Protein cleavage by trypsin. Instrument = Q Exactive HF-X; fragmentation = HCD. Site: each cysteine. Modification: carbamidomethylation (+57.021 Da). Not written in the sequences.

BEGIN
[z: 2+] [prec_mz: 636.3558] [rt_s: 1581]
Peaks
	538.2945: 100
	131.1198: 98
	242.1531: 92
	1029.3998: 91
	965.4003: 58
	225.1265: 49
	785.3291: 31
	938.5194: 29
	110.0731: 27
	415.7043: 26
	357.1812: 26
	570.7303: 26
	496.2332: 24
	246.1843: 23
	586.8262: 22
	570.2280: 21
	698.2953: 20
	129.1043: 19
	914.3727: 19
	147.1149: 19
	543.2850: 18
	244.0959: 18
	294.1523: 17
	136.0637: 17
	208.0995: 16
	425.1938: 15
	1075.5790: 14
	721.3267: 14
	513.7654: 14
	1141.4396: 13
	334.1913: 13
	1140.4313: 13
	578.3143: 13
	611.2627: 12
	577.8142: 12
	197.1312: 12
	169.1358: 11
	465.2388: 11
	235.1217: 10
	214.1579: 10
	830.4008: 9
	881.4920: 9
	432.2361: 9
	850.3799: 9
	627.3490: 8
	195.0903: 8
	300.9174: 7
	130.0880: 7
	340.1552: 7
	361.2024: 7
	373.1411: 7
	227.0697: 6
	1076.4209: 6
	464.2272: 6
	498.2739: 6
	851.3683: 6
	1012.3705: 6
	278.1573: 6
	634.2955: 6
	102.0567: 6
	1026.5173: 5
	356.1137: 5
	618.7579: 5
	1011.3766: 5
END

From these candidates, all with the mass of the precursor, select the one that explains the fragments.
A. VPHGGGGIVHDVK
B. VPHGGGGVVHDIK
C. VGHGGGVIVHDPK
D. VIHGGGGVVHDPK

VPHGGGGIVHDVK, candidate A.

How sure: 0.99
Annotation: {"538.2945": "y(11)(2+)", "938.5194": "y(10)", "110.0731": "Imm-H", "246.1843": "y(2)", "586.8262": "y(12)(2+)", "129.1043": "y(1)-H2O", "147.1149": "y(1)", "1075.5790": "y(11)", "513.7654": "b(11)(2+)", "334.1913": "b(3)", "578.3143": "y(12)-H2O(2+) M+1", "577.8142": "y(12)-H2O(2+)", "197.1312": "b(2)", "169.1358": "a(2)", "881.4920": "y(9)", "627.3490": "p-H2O(2+)", "130.0880": "y(1)-NH3", "498.2739": "y(4)", "1026.5173": "b(11)"}
Probably co-isolated: LQDESSDAMM[Oxidation]K (2+), giving b(2) 242.1531, y(2) 294.1523, b(3) 357.1812, y(3) 425.1938, y(4) 496.2332, y(5) 611.2627, y(6) 698.2953, y(7) 785.3291, y(8) 914.3727, y(9) 1029.3998